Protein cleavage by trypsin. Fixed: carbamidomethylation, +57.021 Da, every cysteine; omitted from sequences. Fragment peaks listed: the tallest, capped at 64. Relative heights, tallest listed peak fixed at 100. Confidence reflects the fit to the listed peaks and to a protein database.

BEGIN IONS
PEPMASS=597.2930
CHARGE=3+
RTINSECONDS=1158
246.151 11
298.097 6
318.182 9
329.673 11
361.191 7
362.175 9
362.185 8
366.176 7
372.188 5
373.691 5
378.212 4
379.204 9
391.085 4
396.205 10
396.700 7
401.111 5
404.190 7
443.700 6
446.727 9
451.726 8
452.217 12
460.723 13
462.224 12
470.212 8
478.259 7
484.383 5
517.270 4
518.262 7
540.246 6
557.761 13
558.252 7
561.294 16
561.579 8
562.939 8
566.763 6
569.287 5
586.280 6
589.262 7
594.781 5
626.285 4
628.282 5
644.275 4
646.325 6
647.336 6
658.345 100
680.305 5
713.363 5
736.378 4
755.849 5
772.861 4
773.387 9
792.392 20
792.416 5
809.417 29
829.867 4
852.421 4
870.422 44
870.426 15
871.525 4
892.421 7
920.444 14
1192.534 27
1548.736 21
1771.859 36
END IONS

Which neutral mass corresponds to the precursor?
Take the m/z, subtract 1.00728, multiply what remains by 3, and you get 1788.857 Da.

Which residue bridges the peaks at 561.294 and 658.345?
The observed gap, 97.051, agrees with the residue mass of proline (P), 97.053.

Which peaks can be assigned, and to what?
246.151 y2
462.224 y4
561.294 y5
658.345 y6
329.673 y6^2
870.426 y8
628.282 y11^2
1548.736 y14
379.204 b3
792.392 b7
396.700 b7^2
920.444 b8
460.723 b8^2
566.763 b10^2
772.861 b14^2
852.421 y8-H2O
361.191 b3-H2O
362.185 b3-NH3
518.262 b5-NH3
646.325 b6-NH3
451.726 b8-H2O^2
452.217 b8-NH3^2
557.761 b10-H2O^2
558.252 b10-NH3^2

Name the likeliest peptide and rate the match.
  QLHVGQEQPDPVTDAR (confidence 99%)

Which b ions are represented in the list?
b3, b7, b8, b10 and b14.

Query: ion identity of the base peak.
m/z 658.345 represents y6, namely the last 6 residues (PVTDAR), charge 1+.